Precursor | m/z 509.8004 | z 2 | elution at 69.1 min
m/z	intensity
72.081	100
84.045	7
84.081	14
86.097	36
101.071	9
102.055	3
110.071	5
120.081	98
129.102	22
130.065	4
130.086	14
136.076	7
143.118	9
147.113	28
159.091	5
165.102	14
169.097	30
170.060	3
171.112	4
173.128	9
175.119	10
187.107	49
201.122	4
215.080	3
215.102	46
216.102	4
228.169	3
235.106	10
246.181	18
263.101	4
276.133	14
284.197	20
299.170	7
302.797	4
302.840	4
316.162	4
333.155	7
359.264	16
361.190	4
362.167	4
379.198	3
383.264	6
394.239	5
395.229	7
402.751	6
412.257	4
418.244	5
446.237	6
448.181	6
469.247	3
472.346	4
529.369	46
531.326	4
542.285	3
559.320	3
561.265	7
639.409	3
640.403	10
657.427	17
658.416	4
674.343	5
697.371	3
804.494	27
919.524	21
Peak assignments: y1 147.113, y2 246.181, y3 359.264, y4 472.346, y5 529.369, y6 657.427, y7 804.494, y7++ 402.751, y8 919.524, b2 215.102, b3 362.167, y1-H2O 129.102, y1-NH3 130.086, y2-H2O 228.169, y6-NH3 640.403, y7-NH3++ 394.239, a2 187.107, internal GL-CO 143.118, internal GL 171.112, internal DF-CO 235.106, internal DF 263.101, internal FQ 276.133, internal GLL 284.197, internal QGL 299.170, internal FQG 333.155, internal GLLV 383.264, internal FQGL 446.237, internal DFQG 448.181, imm(V) 72.081, imm(Q-NH3) 84.045, imm(K-NH3) 84.081, imm(L/I) 86.097, imm(Q) 101.071, imm(F) 120.081
Proposed peptide: VDFQGLLVK - 99%
Formula: C48H79N11O13
Calculated mass: 1017.5859 Da
Mass error: +0.4 ppm
Share of listed intensity explained: 80%
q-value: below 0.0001
Organism: Mus musculus
Precursor neutral mass: 1017.586 Da
Residues the ladder does not order: none

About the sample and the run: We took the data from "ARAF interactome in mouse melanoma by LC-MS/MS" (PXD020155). The sample analysed here came from Mus musculus. Recorded for this sample: strain: NRAS-mutated mouse melanoma cells; material: cultured melanoma cells; medium: HAM F-12 with 10% fetal bovine serum; extract: anti-ARAF immunoprecipitation, on-bead tryptic digest. enzyme=trypsin. Fragmentation by HCD; spectra measured on Q Exactive HF-X.